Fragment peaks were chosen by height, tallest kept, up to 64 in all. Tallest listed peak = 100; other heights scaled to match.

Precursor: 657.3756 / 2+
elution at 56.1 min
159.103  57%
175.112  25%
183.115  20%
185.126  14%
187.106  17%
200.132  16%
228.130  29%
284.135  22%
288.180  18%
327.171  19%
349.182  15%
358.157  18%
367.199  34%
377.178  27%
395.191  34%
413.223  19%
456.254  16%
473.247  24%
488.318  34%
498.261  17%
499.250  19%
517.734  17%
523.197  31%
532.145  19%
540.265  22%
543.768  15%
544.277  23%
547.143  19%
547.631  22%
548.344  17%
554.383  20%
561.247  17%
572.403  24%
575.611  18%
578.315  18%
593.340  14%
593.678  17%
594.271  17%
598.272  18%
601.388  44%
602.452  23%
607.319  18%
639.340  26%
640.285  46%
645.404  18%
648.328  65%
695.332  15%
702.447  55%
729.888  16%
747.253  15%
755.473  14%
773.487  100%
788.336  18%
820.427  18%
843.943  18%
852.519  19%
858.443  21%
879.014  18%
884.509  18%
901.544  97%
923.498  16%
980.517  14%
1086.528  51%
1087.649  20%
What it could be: {"EPSVQATISILR": "90%"}
Mods: none
Chemical formula: C57H100N16O19
Mass error: +1.2 ppm
Intensity explained: 23%
Bonds covered: 5 of 11
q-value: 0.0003
From protein: Heat shock protein 101, putative (TGME49_257990, S8GLC5)
Species: Toxoplasma gondii
Precursor neutral mass: 1312.737 Da
Order not shown by the fragments: E1-P2, S3-V4, T7-I8, S9-R12
Annotation: b4-H2O = 395.191 | y4 = 488.318 | b7-H2O = 695.332 | y6 = 702.447 | y7-H2O = 755.473 | y7 = 773.487 | y8 = 901.544 | y10 = 1087.649

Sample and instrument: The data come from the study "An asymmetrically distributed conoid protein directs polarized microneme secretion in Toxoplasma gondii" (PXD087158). The sample derives from Toxoplasma gondii ME49. Sample conditions: extract: streptavidin enrichment of biotinylated proteins, in-gel tryptic digest. Protein cleavage by trypsin.